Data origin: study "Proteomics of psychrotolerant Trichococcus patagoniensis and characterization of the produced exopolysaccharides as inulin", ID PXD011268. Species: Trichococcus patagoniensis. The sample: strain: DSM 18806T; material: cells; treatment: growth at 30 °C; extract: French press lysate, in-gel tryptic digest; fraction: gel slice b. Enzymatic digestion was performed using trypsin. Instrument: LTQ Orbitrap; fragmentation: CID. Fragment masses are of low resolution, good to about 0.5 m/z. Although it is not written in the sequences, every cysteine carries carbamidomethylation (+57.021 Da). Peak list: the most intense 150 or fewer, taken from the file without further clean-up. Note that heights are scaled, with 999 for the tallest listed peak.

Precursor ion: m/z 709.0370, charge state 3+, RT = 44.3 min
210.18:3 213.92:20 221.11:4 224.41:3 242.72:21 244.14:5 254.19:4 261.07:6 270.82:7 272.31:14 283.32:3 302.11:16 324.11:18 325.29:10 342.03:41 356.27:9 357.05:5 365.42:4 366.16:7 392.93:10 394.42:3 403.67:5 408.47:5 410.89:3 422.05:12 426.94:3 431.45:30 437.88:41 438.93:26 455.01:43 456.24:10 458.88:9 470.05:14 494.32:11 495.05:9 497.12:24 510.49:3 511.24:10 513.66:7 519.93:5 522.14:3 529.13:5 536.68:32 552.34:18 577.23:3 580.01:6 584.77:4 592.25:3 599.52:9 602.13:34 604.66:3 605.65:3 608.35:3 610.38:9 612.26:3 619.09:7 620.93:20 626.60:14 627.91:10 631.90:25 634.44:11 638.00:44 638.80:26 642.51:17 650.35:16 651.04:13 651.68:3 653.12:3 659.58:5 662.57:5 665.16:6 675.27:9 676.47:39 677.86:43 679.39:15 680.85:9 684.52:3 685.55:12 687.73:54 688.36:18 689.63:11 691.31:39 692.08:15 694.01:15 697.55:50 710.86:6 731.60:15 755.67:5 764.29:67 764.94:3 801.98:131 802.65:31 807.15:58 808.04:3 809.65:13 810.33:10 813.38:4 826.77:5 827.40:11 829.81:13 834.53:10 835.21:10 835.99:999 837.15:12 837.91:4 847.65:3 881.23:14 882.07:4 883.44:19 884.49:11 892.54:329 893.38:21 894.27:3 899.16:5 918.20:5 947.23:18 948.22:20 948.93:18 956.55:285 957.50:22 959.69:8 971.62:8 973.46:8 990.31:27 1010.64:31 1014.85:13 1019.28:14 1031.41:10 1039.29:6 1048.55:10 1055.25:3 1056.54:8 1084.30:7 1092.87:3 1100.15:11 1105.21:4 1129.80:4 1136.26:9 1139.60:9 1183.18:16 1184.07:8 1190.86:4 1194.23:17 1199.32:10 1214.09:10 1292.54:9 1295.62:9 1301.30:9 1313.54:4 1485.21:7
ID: VNQIGSLTETFEAIEM[+15.9949]AKK, probability 0.90
PTMs: oxidation on M16
Intensity explained: 49%
Stretches of unproven order: V1-N2, G5-S6, L7-K18
Annotation: 342.03 b3; 638.00 y17+++; 764.29 y13++; 835.99 y15++; 892.54 y16++; 956.55 y17++; 990.31 b18++